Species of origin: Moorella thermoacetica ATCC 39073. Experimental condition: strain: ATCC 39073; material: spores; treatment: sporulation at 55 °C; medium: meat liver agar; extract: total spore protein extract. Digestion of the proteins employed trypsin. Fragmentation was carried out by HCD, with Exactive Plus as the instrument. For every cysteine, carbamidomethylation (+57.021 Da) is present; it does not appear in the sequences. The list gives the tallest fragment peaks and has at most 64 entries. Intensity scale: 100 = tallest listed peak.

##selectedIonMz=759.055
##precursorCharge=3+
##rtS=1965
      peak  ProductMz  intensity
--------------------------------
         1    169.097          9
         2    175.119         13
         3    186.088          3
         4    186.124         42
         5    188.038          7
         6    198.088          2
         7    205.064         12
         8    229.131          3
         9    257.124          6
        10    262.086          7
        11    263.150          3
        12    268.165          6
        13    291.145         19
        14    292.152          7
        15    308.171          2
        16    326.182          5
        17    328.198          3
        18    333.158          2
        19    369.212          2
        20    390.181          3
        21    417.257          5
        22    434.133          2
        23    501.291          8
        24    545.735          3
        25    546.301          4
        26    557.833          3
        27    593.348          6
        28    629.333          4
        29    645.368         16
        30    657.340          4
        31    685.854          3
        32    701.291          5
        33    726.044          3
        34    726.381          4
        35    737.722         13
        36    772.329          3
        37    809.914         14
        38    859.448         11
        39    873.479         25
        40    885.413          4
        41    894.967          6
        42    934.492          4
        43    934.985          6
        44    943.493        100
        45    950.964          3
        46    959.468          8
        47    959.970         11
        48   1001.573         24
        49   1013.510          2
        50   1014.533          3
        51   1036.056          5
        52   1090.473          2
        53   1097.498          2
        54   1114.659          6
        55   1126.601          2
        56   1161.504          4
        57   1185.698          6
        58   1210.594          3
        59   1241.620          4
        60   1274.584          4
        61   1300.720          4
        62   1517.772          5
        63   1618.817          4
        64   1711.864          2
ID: GM(+15.99)GKPAVTGCDAIKIDVENKR
Probability: 99%
Also possible: none
Mods: oxidation on M2 | Explained intensity: 78% | Cleavages seen: 16 of 20 | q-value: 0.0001 | Measured neutral mass: 2274.143 Da | Residues whose order the peaks leave open: G1-M2, G9-C10, I15-D16, N19-K20
Annotated peaks: 943.49 [y17(2+)], 186.12 [GK internal], 873.48 [y7], 1001.57 [y8], 645.37 [y5], 809.91 [y14(2+)], 737.72 [p-64(3+)], 175.12 [y1], 205.06 [b2], 859.45 [y15(2+)], 169.10 [PA internal], 501.29 [y8(2+)], 262.09 [b3], 1114.66 [y9], 894.97 [y16(2+)], 593.35 [y10(2+)], 934.99 [y17-17(2+)], 1185.70 [y10], 268.17 [PAV internal], 417.26 [y3], 1517.77 [y13], 1036.06 [y19(2+)], 326.18 [b4-64], 1618.82 [y14], 657.34 [b7], 934.49 [y17-18(2+)], 1274.58 [b13], 546.30 [y4], 1300.72 [y11], 1161.50 [b12], 390.18 [b4], 1210.59 [b13-64], 545.74 [b11(2+)], 557.83 [y9(2+)], 1711.86 [b17-18], 434.13 [TGCD internal], 1097.50 [b12-64], 198.09 [b3-64], 333.16 [M(+15.99)GK internal], 369.21 [PAVT internal], 1090.47 [b11]